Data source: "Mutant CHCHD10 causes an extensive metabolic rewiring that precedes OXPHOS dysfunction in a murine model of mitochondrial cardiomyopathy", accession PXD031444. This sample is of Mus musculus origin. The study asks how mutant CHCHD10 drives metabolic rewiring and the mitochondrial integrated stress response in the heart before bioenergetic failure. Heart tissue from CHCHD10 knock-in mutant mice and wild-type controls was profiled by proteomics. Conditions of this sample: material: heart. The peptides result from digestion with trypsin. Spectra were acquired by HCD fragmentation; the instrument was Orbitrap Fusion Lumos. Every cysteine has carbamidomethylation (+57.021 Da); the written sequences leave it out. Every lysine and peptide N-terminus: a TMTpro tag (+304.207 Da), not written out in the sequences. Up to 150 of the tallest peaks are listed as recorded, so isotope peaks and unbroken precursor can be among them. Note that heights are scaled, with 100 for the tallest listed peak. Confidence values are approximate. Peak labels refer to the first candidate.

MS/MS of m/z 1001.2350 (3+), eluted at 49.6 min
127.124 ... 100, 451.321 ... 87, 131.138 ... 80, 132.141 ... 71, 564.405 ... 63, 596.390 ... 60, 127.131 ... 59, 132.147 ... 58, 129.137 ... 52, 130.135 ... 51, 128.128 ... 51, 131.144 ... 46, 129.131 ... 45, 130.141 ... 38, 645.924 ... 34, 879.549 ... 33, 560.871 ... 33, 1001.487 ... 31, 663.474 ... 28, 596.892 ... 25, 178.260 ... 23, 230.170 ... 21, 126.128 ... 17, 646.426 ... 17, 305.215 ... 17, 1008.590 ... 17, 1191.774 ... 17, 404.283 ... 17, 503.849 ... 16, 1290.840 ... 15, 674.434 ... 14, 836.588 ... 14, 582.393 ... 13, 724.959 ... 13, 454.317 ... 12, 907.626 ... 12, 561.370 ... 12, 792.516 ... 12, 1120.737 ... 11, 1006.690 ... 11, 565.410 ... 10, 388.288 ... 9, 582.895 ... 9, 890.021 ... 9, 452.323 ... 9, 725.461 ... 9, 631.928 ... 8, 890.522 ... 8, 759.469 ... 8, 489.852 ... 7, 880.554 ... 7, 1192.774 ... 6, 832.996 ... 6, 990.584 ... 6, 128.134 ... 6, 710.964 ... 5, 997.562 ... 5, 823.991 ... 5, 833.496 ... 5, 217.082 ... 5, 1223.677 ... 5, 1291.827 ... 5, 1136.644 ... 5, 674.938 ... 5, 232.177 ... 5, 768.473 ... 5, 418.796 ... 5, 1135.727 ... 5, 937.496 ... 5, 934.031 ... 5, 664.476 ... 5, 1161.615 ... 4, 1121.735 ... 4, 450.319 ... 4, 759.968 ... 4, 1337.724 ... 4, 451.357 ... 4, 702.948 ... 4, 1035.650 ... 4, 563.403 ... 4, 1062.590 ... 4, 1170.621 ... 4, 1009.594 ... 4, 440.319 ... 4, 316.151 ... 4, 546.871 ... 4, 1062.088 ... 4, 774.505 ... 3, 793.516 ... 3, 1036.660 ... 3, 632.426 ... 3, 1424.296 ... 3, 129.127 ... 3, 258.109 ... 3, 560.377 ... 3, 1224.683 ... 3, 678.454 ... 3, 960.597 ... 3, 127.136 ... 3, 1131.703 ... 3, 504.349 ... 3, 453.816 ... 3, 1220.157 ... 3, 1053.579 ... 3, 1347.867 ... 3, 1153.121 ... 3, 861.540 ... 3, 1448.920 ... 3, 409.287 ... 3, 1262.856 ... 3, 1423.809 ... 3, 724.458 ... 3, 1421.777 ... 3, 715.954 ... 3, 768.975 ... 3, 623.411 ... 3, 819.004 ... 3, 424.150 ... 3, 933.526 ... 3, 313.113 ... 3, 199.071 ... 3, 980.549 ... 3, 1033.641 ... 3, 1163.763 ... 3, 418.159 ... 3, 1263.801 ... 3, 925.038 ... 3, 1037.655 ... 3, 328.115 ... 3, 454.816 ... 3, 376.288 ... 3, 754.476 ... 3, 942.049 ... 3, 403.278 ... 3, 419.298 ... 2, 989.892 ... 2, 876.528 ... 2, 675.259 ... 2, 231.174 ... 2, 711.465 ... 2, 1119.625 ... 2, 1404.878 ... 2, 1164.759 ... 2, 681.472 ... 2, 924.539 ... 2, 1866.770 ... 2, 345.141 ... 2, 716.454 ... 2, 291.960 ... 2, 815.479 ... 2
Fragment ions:
* 126.128 = reporter ion
* 127.124 = reporter ion
* 127.131 = reporter ion
* 127.136 = reporter ion
* 128.128 = reporter ion
* 128.134 = reporter ion
* 129.127 = reporter ion
* 129.131 = reporter ion
* 129.137 = reporter ion
* 130.135 = reporter ion
* 130.141 = reporter ion
* 131.138 = reporter ion
* 131.144 = reporter ion
* 132.141 = reporter ion
* 132.147 = reporter ion
* 199.071 = SE-H2O internal
* 217.082 = SE internal
* 258.109 = QE internal
* 305.215 = cleaved tag
* 316.151 = SEV internal
* 345.141 = SQE internal
* 376.288 = a1
* 404.283 = b1
* 418.159 = SENS internal
* 418.796 = b2 2+
* 419.298 = b2 2+ isotope
* 451.321 = y1
* 452.323 = y1 isotope
* 454.317 = b3 2+
* 454.816 = b3 2+ isotope
* 503.849 = b4 2+
* 504.349 = KA internal
* 560.871 = b5 2+
* 561.370 = b5 2+ isotope
* 564.405 = y2
* 565.410 = y2 isotope
* 596.390 = b6 2+
* 596.892 = b6 2+ isotope
* 645.924 = b7 2+
* 646.426 = b7 2+ isotope
* 663.474 = y3
* 664.476 = y3 isotope
* 674.434 = b8 2+
* 674.938 = b8 2+ isotope
* 715.954 = b9-H2O 2+
* 716.454 = b9-H2O 2+ isotope
* 724.959 = b9 2+
* 725.461 = b9 2+ isotope
* 759.469 = b10-H2O 2+
* 759.968 = b10-H2O 2+ isotope
* 768.473 = b10 2+
* 768.975 = b10 2+ isotope
* 774.505 = y4-H2O
* 792.516 = y4
* 793.516 = y4 isotope
* 823.991 = b11-H2O 2+
* 832.996 = b11 2+
* 833.496 = b11 2+ isotope
* 836.588 = b2
* 861.540 = y5-H2O
* 879.549 = y5
* 880.554 = y5 isotope
* 890.021 = b12 2+
* 890.522 = b12 2+ isotope
* 907.626 = b3
* 933.526 = b13 2+
* 934.031 = b13 2+ isotope
* 990.584 = y6-H2O
* 997.562 = b14 2+
* 1006.690 = b4
* 1008.590 = y6
* 1009.594 = y6 isotope
* 1053.579 = b15-NH3 2+
* 1062.088 = b15 2+
* 1062.590 = b15 2+ isotope
* 1119.625 = y7-NH3
* 1120.737 = b5
* 1121.735 = b5 isotope
* 1136.644 = y7
* 1161.615 = b17-NH3 2+
* 1191.774 = b6
* 1192.774 = b6 isotope
* 1223.677 = y8
* 1224.683 = y8 isotope
* 1290.840 = b7
* 1337.724 = y9
* 1347.867 = b8
* 1448.920 = b9
Ranking:
- VKAVNAVGTSENSQESEVIK (99%)
Modified residues: only the fixed ones | Molecular formula: C111[13C]21H224N28[15N]6O43 | Theoretical neutral mass: 3000.6913 Da | Explained intensity: 84% | Protein match: Myomesin 2 (Myom2, Q14BI5) | Location: 684-703 | Order not shown by the fragments: none